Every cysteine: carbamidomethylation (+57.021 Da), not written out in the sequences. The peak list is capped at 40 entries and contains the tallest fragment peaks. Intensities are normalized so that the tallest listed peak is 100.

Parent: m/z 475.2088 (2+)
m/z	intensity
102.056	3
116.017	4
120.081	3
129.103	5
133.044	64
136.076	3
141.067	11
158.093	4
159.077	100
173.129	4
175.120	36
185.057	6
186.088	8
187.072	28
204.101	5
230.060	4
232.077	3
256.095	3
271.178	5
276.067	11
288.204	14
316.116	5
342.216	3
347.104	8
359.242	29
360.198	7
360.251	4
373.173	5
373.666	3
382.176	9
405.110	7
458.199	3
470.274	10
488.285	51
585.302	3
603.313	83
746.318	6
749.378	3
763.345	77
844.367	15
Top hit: DACDEALR [confident]
Formula: C36H60N12O16S; Calculated mass: 948.3971 Da; Residues the ladder does not order: D1-A2
Explained peaks: 102.06 is E immonium, 133.04 is C(cam) immonium, 158.09 is y1-NH3, 159.08 is a2, 175.12 is y1, 187.07 is b2, 232.08 is internal AC, 271.18 is y2-NH3, 276.07 is internal CD, 288.20 is y2, 316.12 is internal DEA, 342.22 is y3-NH3, 347.10 is b3, 359.24 is y3, 373.17 is y6-H2O++, 373.67 is y6-NH3++, 382.18 is y6++, 405.11 is internal CDE, 470.27 is y4-H2O, 488.29 is y4, 585.30 is y5-H2O, 603.31 is y5, 746.32 is y6-NH3, 763.35 is y6

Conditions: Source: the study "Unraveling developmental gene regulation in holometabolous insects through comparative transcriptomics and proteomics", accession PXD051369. Organism: Bombyx mori. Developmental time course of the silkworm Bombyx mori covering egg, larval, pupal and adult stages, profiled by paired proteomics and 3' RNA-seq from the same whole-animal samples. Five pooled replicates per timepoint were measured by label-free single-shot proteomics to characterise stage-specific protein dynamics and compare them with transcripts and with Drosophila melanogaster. Experimental condition: material: whole animal; time: egg, freshly laid (white); stage: egg. Enzymatic digestion was performed using trypsin. MS/MS on Orbitrap Exploris 480, fragmentation by HCD.